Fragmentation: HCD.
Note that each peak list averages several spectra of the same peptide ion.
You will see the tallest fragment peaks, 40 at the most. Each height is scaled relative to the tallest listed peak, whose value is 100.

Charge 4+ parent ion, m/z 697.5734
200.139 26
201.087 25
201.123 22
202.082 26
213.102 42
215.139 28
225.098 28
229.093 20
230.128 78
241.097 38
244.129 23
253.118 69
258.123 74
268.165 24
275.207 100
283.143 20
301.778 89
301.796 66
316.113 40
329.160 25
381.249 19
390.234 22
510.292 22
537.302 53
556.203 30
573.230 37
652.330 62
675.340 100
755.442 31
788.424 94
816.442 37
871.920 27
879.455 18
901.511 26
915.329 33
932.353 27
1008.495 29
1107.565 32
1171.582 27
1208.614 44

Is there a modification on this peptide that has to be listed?
Modifications to report: none.

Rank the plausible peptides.
WAAEDMNNLYFSHTVENIDFDKK - 0.99

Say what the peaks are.
* 275.207 = y2
* 230.128 = a2
* 258.123 = b2
* 652.330 = y5
* 537.302 = y4
* 1208.614 = y10
* 316.113 = internal AED
* 573.230 = b5
* 915.329 = b8-NH3
* 1107.565 = y9
* 1008.495 = y8
* 225.098 = internal SH
* 871.920 = y14++
* 932.353 = b8
* 201.087 = internal AE
* 329.160 = b3
* 244.129 = internal DK
* 201.123 = internal TV
* 390.234 = y3
* 229.093 = internal NN
* 879.455 = y7

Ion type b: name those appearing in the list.
b2, b3, b5 and b8.

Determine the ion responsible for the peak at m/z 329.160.
Ion: b3. m/z: 329.160. Corresponds to the first 3 residues (WAA), charge 1+.

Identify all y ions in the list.
y2, y3, y4, y5, y7, y8, y9, y10 and y14.